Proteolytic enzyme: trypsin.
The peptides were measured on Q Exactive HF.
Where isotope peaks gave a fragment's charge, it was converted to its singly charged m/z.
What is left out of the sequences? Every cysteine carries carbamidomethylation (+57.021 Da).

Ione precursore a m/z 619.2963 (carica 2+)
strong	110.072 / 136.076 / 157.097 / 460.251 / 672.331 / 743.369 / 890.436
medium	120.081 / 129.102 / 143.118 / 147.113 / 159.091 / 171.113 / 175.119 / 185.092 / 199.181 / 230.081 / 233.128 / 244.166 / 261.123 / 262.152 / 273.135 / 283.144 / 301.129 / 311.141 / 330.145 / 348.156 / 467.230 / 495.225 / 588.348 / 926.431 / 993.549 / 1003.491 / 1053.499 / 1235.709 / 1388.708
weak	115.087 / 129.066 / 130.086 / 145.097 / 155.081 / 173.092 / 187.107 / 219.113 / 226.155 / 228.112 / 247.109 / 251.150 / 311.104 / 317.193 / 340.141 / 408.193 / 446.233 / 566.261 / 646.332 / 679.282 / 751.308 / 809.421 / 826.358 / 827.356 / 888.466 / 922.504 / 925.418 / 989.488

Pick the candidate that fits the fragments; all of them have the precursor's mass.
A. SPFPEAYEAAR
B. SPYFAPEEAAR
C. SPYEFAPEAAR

Choice B, SPYFAPEEAAR.

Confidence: 99%
Fragment ions:
y1 +R	175.119
y3 +AA	317.193
y4 +E	446.233
y6 +PE	672.331
y7 +A	743.369
y8 +F	890.436
y9 +Y	1053.499
b2 +SP	185.092
b3 +Y	348.156
b4 +F	495.225
b5 +A	566.261
b3-H2O	330.145
a2	157.097
a4	467.230
int. FA	219.113
int. PY-CO	233.128
int. PY	261.123
int. YF-CO	283.144
int. YF	311.141
int. PYF	408.193
Imm-F	120.081
Imm-Y	136.076